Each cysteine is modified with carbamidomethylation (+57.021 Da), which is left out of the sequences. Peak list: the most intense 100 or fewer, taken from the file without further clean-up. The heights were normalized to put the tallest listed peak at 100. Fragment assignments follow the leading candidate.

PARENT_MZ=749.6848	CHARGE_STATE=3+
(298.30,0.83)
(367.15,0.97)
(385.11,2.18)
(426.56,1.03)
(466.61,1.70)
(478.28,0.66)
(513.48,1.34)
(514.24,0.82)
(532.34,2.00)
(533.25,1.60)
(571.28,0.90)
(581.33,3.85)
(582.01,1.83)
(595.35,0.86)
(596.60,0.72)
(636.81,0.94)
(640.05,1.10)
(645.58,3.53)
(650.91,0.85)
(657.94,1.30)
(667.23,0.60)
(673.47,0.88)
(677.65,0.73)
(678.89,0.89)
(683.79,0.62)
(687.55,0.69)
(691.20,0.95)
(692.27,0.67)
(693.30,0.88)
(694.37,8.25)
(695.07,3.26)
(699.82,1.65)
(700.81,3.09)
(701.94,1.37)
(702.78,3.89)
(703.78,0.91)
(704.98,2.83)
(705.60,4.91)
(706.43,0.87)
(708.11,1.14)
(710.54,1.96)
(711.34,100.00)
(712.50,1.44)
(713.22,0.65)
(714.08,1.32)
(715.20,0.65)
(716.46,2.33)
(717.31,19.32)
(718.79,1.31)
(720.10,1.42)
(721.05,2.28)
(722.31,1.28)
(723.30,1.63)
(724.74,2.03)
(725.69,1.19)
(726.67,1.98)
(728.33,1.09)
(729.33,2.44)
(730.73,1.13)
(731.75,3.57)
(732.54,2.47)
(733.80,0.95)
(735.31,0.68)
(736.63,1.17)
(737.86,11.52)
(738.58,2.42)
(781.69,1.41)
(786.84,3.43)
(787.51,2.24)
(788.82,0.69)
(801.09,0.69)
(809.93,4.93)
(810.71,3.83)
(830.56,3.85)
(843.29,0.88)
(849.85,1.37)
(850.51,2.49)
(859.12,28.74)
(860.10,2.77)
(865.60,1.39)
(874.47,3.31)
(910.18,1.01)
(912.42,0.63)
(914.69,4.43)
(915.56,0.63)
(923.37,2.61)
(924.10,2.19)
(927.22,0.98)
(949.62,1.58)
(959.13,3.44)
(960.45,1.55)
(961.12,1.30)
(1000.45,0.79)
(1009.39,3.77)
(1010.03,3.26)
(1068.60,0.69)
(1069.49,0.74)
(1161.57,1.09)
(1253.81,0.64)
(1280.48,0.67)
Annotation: 581.33 (y9++); 694.37 (y11++ +PE); 786.84 (y13++ +AN); 830.56 (y14++ +S); 859.12 (y15++ +G); 923.37 (y16++ +E); 1009.39 (y18++ +TA); 532.34 (y9-H3PO4++); 737.86 (y13-H3PO4++); 809.93 (y15-H3PO4++); 874.47 (y16-H3PO4++); 385.11 (b4-NH3); 729.33 (b8-NH3); 704.98 (b14-H2O++); 717.31 (precursor-H3PO4+++)
Potential peptides:
1. QTTAEGSANPEPDQILS(ph)PRR, probability 0.99
Modified residues: phosphorylation on S17
Calculated monoisotopic mass: 2246.0329 Da
Precursor error: -0.1 ppm
Intensity explained: 31%
Bonds covered: 7 of 19
Precursor neutral mass: 2246.033 Da
Order not shown by the fragments: Q1-T2, T3-A4, A8-N9, P10-E11, P12-R20

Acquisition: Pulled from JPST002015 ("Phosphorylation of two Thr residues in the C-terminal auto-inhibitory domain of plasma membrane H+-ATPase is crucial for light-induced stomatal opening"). The sample analysed here came from Arabidopsis thaliana. Sample details: material: guard cell protoplasts; extract: phosphopeptides (HAMMOC enrichment). Proteolytic enzyme: trypsin. Instrument | LTQ Orbitrap. The fragment scans are low resolution (about ±0.5 m/z).